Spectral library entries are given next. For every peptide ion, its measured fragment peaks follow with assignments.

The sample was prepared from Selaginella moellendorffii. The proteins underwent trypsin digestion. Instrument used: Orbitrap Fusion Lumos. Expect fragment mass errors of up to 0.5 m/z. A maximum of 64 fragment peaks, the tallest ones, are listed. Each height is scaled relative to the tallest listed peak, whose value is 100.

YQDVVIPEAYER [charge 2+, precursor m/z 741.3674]
275.20 1
292.20 5 b2
314.27 2
407.32 8 b3
408.35 1 b3 iso1
425.24 1
427.42 2
467.32 2
470.44 1
477.39 2
478.38 6 a4
489.38 2
506.37 13 b4
507.39 2 b4 iso1
538.46 4 y4
545.58 1
560.52 2
571.48 1
577.46 4 a5
587.47 1
588.42 2
590.43 3
601.49 2
605.47 19 b5
606.46 4 b5 iso1
619.48 4
648.97 3
655.08 2
658.50 3
673.56 2
690.54 5 a6
700.58 4 b6-H2O
701.53 4 b6-NH3
708.54 1
717.85 3
718.59 40 b6
719.59 10 b6 iso1
723.88 3
724.63 2
726.24 2
730.17 4
732.29 2
733.11 3
764.57 100 y6
765.54 25 y6 iso1
818.30 1
840.24 4
856.30 1
877.68 53 y7
878.64 15 y7 iso1
930.48 2
931.19 2
938.37 8
944.73 1
976.76 48 y8
977.74 15 y8 iso1
978.70 1
981.89 5
987.37 4
1015.76 2
1075.79 8 y9
1076.85 3 y9 iso1
1190.85 28 y10
1191.87 11 y10 iso1
Est. probability: 0.99

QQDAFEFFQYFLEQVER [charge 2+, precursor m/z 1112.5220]
355.19 8
426.33 15 b4-NH3
531.45 17 y4
573.36 18 b5-NH3
660.49 32 y5
701.49 8 b6-H2O
702.55 20 b6-NH3
773.63 34 y6
774.69 11 y6 iso1
849.58 23 b7-NH3
873.66 9
920.75 58 y7
921.74 23 y7 iso1
972.75 10
978.32 24
979.38 9
996.63 15 b8-NH3
1013.79 10 b8
1083.82 65 y8
1084.77 38 y8 iso1
1085.58 11
1092.31 9
1095.06 35
1095.78 43
1103.95 100 p-H2O++
1194.61 11
1211.89 53 y9
1212.87 32 y9 iso1
1213.94 10
1258.09 11
1277.46 16
1287.80 43 b10-NH3
1288.81 28 b10-NH3 iso1
1304.88 11 b10
1305.92 9 b10 iso1
1307.14 13
1359.01 70 y10
1359.96 45 y10 iso1
1360.97 13
1380.08 11
1381.14 14
1382.12 8
1414.54 9
1423.32 17
1424.12 12
1434.93 16 b11-NH3
1436.03 9 b11-NH3 iso1
1506.06 57 y11
1507.02 53 y11 iso1
1508.12 13
1519.88 15
1528.47 24
1529.38 18
1548.08 11
1566.04 9
1635.09 40 y12
1636.07 33 y12 iso1
1637.08 11
1677.20 9
1782.19 22 y13
1783.19 20 y13 iso1
1784.23 11
1854.16 10
1969.30 11
Est. probability: 0.99

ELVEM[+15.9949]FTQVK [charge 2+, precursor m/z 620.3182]
243.17 8 b2
246.26 19 y2
277.13 7
296.38 8
324.32 15 b3-H2O
342.26 8 b3
357.30 7 y3-NH3
374.36 21 y3
376.20 10
450.00 34 y7++
453.33 12 b4-H2O
471.44 8 b4
475.41 45 y4
476.40 9 y4 iso1
499.54 70 y8++
502.63 20
505.72 8
555.86 7 y9++
560.15 7
579.67 25
588.60 12
593.79 10
599.50 7
600.43 38 b5-H2O
601.53 15 b5-H2O iso1
602.59 60
603.63 11
604.62 14
607.82 24
608.82 10
610.84 27
611.62 71 p-H2O++
660.64 8
703.49 9
719.52 10
747.49 22 b6-H2O
748.61 9 b6-H2O iso1
754.79 20
755.40 12
756.59 10
764.52 8
765.59 13 b6
769.60 67 y6
770.62 21 y6 iso1
830.58 14
831.49 9
848.62 29 b7-H2O
849.61 10 b7-H2O iso1
866.58 14 b7
880.64 10 y7-H2O
898.63 100 y7
899.63 37 y7 iso1
958.56 7
976.62 18 b8-H2O
977.67 10 b8-H2O iso1
994.69 18 b8
995.66 9 b8 iso1
997.73 45 y8
998.72 20 y8 iso1
1039.76 10
1075.75 56 b9-H2O
1076.77 27 b9-H2O iso1
1093.77 27 b9
1094.77 9 b9 iso1
Est. probability: 0.99

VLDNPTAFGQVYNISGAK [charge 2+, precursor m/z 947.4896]
589.50 11 y6
605.54 9
676.50 11
694.58 9 b7-NH3
711.59 14 b7
714.60 26
727.01 23
727.61 13
752.64 34 y7
753.59 8 y7 iso1
784.31 14 y15++
840.71 11 b8-H2O
841.72 16 b8-NH3 or y16++
842.65 12
851.67 21 y8
858.67 24 b8
866.67 8
902.86 9
903.74 37
904.59 13
910.77 19
911.58 22
915.00 8
916.09 19
916.90 7
920.40 12
921.35 12
922.63 7
923.73 8
926.47 8
929.46 21
930.19 13
930.80 11
934.76 7
935.79 8
937.77 13
938.70 9
979.78 12 y9
1035.88 8
1036.79 97 y10
1037.75 30 y10 iso1
1043.74 10 b10
1123.83 7
1124.69 9 b11-H2O
1125.76 10 b11-NH3
1142.77 14 b11
1143.73 9 b11 iso1
1156.81 15
1157.82 9
1180.99 10
1183.86 100 y11
1184.88 39 y11 iso1
1209.85 8
1210.82 10
1211.87 9
1227.94 9
1237.87 8 y12-NH3
1254.92 26 y12
1255.89 10 y12 iso1
1305.98 8 b12
1355.99 10 y13
1453.04 45 y14
1454.01 21 y14 iso1
1533.07 10 b14
Est. probability: 0.99